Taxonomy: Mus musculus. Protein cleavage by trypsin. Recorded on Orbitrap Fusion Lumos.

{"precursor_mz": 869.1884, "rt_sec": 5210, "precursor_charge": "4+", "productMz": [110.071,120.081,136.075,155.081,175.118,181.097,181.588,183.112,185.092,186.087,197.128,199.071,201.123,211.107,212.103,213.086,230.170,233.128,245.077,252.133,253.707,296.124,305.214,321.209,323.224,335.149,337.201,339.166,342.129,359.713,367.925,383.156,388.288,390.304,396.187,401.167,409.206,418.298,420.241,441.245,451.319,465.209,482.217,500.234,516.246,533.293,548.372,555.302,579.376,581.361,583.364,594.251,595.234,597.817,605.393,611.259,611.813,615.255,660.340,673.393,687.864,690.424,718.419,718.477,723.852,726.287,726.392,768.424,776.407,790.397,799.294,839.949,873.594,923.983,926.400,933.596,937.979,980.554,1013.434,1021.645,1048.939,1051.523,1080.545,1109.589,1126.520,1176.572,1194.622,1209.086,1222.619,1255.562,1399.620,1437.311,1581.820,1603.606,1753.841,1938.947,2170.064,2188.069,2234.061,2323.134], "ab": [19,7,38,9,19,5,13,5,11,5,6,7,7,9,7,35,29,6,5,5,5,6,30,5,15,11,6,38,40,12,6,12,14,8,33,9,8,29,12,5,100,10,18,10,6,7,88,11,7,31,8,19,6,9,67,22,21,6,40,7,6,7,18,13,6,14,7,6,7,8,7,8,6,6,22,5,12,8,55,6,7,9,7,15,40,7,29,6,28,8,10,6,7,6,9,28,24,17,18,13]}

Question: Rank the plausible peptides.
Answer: [TMTpro]-LYHYVEWRPM[Oxidation]NEPESYPDEIGPK[TMTpro], very strong

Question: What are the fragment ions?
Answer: {"imm. H": 110.071, "imm. Y": 136.075, "whole tag": 305.214, "int(PDE)": 342.129, "b(3) 2+": 359.713, "a(1)": 390.304, "b(1)": 418.298, "b(4) 2+": 441.245, "y(1)": 451.319, "y(2)": 548.372, "b(6) 2+": 555.302, "b(2)": 581.361, "y(3)": 605.393, "a(3)": 690.424, "b(3)": 718.419, "y(4)": 718.477, "b(8) 2+": 726.392, "b(5)": 980.554, "b(6)": 1109.589, "b(12)": 1938.947, "b(15)-CH4SO": 2188.069, "b(15)-H2O": 2234.061}

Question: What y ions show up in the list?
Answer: y1, y2, y3 and y4.

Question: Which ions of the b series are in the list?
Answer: b1, b2, b3, b4, b5, b6, b8 and b12.

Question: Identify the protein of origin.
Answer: Procollagen galactosyltransferase 2 (Colgalt2, Q6NVG7), residues 111 to 133.

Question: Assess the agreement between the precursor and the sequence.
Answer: The m/z calculates to 869.1887, so the error is -0.4 ppm.